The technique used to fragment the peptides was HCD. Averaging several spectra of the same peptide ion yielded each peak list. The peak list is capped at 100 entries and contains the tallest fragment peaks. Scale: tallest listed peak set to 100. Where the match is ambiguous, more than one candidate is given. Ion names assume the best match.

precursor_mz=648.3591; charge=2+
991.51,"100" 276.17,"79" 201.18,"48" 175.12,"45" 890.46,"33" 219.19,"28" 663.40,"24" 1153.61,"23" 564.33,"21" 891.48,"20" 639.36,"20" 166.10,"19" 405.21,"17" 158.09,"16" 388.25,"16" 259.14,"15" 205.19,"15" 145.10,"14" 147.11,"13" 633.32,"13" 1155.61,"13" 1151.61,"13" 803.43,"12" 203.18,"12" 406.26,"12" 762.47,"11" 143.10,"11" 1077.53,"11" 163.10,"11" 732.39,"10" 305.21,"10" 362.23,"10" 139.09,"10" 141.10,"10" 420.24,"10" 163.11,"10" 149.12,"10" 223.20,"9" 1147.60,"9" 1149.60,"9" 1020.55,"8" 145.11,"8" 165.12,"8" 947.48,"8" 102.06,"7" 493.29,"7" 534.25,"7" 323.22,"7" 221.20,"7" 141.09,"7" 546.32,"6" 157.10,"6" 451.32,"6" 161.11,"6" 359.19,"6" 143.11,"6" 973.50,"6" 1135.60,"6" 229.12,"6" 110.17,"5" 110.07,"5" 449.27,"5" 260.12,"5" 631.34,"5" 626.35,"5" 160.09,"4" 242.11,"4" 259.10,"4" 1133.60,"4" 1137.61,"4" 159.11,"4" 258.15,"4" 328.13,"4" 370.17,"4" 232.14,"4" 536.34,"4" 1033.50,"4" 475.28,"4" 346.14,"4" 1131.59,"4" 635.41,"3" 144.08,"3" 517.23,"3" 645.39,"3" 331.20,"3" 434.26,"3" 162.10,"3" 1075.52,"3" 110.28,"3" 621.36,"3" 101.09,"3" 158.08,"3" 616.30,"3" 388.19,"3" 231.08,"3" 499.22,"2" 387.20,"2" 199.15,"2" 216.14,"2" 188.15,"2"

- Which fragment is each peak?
  y1+ = 175.12, y2+ = 276.17, y3+ = 405.21, y4+ = 534.25, y5+ = 633.32, y6+ = 732.39, y7+ = 803.43, y8+ = 890.46, b1+ = 406.26, b2+ = 493.29, b3+ = 564.33, b4+ = 663.40, b5+ = 762.47, b7+ = 1020.55, y1-NH3+ = 158.09, y2-NH3+ = 259.14, y3-H2O+ = 387.20, y3-NH3+ = 388.19, y4-NH3+ = 517.23, y5-NH3+ = 616.30, b2-H2O+ = 475.28, b3-H2O+ = 546.32, b4-H2O+ = 645.39, a3+ = 536.34, a4+ = 635.41, precursor-H2O++ = 639.36, SAV internal = 258.15, E immonium = 102.06, tag ion = 305.21, y8+ 13C = 891.48

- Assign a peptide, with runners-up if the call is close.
  [+304.2054]-TSAVVEETR - secure